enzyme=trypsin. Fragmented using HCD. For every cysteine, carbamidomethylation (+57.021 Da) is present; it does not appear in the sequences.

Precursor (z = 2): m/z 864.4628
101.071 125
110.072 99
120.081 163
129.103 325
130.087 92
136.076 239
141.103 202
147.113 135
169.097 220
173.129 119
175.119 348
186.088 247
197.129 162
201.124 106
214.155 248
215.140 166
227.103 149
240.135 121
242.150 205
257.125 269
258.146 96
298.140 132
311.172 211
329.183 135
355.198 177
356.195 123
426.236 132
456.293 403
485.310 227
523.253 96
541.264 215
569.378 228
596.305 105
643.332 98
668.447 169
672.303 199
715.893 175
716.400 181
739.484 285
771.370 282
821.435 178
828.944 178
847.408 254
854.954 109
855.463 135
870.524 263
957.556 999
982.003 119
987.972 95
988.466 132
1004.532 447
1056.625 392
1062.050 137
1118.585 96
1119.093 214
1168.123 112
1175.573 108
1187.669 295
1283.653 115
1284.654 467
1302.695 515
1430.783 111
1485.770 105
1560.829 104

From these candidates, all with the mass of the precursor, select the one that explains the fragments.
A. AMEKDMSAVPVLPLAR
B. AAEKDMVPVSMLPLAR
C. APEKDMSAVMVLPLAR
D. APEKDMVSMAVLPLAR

D
Counting the matched b and y ions gives 5 for A, 4 for B, 15 for C and 19 for D.

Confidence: almost certain
Matched peaks: 141.103 is a(2); 169.097 is b(2); 175.119 is y(1); 227.103 is PE internal; 240.135 is EK-H2O internal; 258.146 is EK internal; 298.140 is b(3); 355.198 is PEK internal; 426.236 is b(4); 456.293 is y(4); 523.253 is b(5)-H2O; 541.264 is b(5); 569.378 is y(5); 643.332 is y(12)-NH3²⁺; 668.447 is y(6); 672.303 is b(6); 715.893 is y(13)²⁺; 716.400 is y(13)²⁺ iso1; 739.484 is y(7); 771.370 is b(7); 828.944 is y(15)²⁺; 855.463 is precursor-H2O²⁺; 870.524 is y(8); 957.556 is y(9); 1056.625 is y(10); 1187.669 is y(11); 1302.695 is y(12); 1430.783 is y(13)